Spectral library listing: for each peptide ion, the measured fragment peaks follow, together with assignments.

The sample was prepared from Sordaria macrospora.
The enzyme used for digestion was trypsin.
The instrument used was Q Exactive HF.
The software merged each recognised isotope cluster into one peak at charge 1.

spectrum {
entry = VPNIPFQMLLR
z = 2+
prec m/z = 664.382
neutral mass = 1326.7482
       mz    I(rel)       Ion
  101.072         2 Q immonium
  102.056         2
  110.072         2
  120.081        12 F immonium
  126.092         2
  129.103         4
  130.087         2
  136.076         7
  143.118         1
  147.113         3
  157.134         2
  159.092         2
  167.082         2
  169.134         6        a2
  171.077         5
  173.129         2
  175.120         9        y1
  183.113         3
  184.108         2 int PN-28
  185.092         2
  185.129         2
  197.129         7        b2
  200.140         6 int NI-28
  201.124         6
  212.104        36    int PN
  219.080         7
  228.135         3    int NI
  229.120         3
  235.121         2
  244.166         1
  247.076         4
  280.166         2
  288.203         2        y2
  293.162         2     b3-18
  297.193         4
  311.172        21        b3
  324.192         2
  325.188        18   int PNI
  373.188         3   int PFQ
  396.262        15        a4
  424.256         6        b4
  529.349         2
  532.326         8        y4
  577.261         2
  595.288         1
  616.878         2
  629.377         2
  660.391         2        y5
  679.397         1
  680.396         3
  730.415         2
  751.432         3
  807.458         5        y6
  863.501         2
  864.519         3
  887.482         3     y7-17
  904.510       100        y7
  911.561         2
  998.665         1
 1017.597         9        y8
 1131.637        13        y9
 1135.695         2
 1228.693         4       y10
 1232.753         5
}
Confidence: 0.99